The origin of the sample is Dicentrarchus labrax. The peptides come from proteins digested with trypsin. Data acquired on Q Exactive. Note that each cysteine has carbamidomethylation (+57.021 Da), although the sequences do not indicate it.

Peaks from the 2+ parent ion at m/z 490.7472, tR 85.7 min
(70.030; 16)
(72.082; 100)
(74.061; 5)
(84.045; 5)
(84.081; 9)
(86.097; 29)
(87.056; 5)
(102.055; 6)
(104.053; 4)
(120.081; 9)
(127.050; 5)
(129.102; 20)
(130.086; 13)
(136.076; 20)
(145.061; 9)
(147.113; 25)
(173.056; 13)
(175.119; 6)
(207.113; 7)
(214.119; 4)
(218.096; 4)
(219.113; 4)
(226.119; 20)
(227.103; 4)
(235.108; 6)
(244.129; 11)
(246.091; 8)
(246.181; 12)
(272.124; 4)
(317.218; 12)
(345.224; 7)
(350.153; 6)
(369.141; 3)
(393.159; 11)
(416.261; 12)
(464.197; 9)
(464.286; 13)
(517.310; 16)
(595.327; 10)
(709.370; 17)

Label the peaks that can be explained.
147.11 -> y1; 246.18 -> y2; 317.22 -> y3; 464.29 -> y4; 595.33 -> y5; 709.37 -> y6; 173.06 -> b2; 272.12 -> b3; 129.10 -> y1-H2O; 130.09 -> y1-NH3; 369.14 -> b4-NH3; 145.06 -> a2; 244.13 -> a3; 214.12 -> internal VN; 218.10 -> internal NM-CO; 219.11 -> internal FA; 246.09 -> internal NM; 350.15 -> internal MFA; 393.16 -> internal NMF; 464.20 -> internal NMFA; 72.08 -> imm. V; 84.08 -> imm. K-NH3; 87.06 -> imm. N; 104.05 -> imm. M; 120.08 -> imm. F

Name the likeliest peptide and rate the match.
* N[+0.9840]GVNMFAVK, probability 98%